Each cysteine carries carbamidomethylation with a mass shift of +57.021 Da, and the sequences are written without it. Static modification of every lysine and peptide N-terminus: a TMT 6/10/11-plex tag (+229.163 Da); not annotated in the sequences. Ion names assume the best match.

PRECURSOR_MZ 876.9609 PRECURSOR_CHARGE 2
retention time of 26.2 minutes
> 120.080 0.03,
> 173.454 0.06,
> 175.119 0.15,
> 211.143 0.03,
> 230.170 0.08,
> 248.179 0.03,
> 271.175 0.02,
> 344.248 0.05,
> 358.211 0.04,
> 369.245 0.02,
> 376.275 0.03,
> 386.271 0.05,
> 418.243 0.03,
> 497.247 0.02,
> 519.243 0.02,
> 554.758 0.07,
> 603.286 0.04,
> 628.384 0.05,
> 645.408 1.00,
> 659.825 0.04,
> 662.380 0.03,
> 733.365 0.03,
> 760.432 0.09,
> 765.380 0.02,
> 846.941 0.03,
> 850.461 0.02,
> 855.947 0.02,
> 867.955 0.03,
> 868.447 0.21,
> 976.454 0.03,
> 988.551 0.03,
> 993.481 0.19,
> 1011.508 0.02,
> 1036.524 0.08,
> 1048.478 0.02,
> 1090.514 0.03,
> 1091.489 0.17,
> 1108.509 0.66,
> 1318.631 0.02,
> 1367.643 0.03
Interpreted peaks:
175.119  y1
645.408  y5
760.432  y6
1367.643  y11
386.271  b1
662.380  b3
993.481  b6
497.247  b6++
1108.509  b7
554.758  b7++
603.286  b8++
1318.631  b9
659.825  b9++
733.365  b10++
271.175  y2-NH3
418.243  y3-NH3
628.384  y5-NH3
976.454  b6-NH3
1091.489  b7-NH3
867.955  parent-H2O++
868.447  parent-NH3++
211.143  int(PL)
358.211  int(PLF)
120.080  Imm-F
230.170  cleaved tag
First choice: RFESEDDPLFLR
Confidence: 99%
Modified residues: only the fixed ones; Monoisotopic mass: 1751.9045 Da; Backbone bonds with an ion: 8 of 11; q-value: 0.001; Order taken from the database: F2-E3, S4-D6

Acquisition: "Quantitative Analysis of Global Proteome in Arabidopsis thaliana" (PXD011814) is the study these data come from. This sample is of Arabidopsis thaliana origin. Liquid nitrogen grinding, urea lysis, TCA precipitation, trypsin digestion, TMT 6-plex labelling, high pH RP-HPLC into 18 fractions, nanoLC-MS/MS on Q Exactive with EASY-nLC 1000. The sample: material: seedling. Enzyme: trypsin. Acquisition: HCD on Q Exactive.